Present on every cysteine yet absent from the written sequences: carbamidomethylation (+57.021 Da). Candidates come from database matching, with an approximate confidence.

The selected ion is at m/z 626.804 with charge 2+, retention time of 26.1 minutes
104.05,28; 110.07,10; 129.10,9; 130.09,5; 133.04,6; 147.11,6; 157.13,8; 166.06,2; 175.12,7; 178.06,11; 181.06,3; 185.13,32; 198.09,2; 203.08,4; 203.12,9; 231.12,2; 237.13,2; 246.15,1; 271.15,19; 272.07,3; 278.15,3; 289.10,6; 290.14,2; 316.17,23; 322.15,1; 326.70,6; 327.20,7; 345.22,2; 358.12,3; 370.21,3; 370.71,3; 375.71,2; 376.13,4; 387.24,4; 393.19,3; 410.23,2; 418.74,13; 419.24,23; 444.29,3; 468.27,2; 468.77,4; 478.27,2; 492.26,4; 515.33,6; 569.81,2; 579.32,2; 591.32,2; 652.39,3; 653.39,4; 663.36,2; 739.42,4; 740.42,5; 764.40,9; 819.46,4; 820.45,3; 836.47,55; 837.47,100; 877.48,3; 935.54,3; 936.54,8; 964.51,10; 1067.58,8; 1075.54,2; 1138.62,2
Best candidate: CQSLGQTSLMK [probable, 95%]
Calculated mass: 1251.5951 Da; Explained intensity: 19%; Neutral mass: 1251.593 Da; Cleavage: one end was not made by the enzyme
Ions assigned: 147.11 (y1 +K); 278.15 (y2 +M); 478.27 (y4 +SL); 579.32 (y5 +T); 764.40 (y7 +GQ); 877.48 (y8 +L); 964.51 (y9 +S); 289.10 (b2 +CQ); 376.13 (b3 +S); 129.10 (y1-H2O); 130.09 (y1-NH3); 1075.54 (y10-NH3); 272.07 (b2-NH3); 358.12 (b3-H2O); 133.04 (a1); 104.05 (imm. M)

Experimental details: Protease used: trypsin. Instrument = Q Exactive HF-X.